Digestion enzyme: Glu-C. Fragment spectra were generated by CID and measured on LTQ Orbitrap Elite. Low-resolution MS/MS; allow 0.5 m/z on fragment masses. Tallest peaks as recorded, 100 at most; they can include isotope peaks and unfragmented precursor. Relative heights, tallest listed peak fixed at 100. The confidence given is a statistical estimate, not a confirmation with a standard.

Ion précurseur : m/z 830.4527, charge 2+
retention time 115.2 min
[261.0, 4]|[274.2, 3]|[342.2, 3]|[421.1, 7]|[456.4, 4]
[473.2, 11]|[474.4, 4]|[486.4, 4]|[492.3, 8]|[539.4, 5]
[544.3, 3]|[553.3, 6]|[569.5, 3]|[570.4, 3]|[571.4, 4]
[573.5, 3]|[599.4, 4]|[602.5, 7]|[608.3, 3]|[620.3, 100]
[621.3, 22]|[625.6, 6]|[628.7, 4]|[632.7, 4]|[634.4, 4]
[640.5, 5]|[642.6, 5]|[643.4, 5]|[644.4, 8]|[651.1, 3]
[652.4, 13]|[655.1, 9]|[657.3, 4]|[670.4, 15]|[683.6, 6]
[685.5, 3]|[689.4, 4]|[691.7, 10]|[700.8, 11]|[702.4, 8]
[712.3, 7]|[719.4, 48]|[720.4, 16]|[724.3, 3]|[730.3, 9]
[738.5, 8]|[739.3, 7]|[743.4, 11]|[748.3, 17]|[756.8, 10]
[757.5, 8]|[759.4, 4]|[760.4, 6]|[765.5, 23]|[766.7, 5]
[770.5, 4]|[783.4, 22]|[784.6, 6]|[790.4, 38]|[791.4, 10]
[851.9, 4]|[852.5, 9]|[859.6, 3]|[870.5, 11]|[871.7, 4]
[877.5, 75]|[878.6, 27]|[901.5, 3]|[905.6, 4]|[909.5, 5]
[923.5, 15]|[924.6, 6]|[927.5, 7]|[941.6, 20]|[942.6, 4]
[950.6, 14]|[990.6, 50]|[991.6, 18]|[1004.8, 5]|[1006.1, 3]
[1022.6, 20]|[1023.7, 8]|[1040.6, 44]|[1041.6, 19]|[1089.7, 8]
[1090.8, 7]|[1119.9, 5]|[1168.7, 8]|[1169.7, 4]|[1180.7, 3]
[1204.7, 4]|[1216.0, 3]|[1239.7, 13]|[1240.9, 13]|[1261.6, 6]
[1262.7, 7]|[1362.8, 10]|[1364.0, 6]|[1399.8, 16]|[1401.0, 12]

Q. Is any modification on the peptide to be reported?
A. The answer is yes: carbamidomethylation on C14.

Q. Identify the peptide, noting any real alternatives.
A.
  ALLTGDVLSAVKAC(+57.02)LE 99%

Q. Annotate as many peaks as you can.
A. 620.3 y5; 877.5 y8; 990.6 y9; 719.4 y6; 1040.6 b11; 790.4 y7; 878.6 y8 iso1; 765.5 b8-H2O; 621.3 y5 iso1; 783.4 b8; 1022.6 b11-H2O; 941.6 b10; 1041.6 b11 iso1; 991.6 y9 iso1; 1399.8 b14; 720.4 y6 iso1; 670.4 b7; 923.5 b10-H2O; 652.4 b7-H2O; 1239.7 b13; 1401.0 b14 iso1; 870.5 b9; 791.4 y7 iso1; 1362.8 y13; 852.5 b9-H2O; 738.5 y14(2+); 1168.7 b12; 1089.7 y10; 492.3 y4; 1023.7 b11-H2O iso1; 702.4 y6-NH3; 1090.8 y10 iso1; 421.1 y3; 1261.6 y12; 553.3 b6-H2O; 924.6 b10-H2O iso1; 942.6 b10 iso1; 1204.7 y11; 871.7 b9 iso1; 1169.7 b12 iso1; 456.4 b5; 571.4 b6

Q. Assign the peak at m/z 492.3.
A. For m/z 492.3, the assignment is y4: the last 4 residues (ACLE), charge 1+.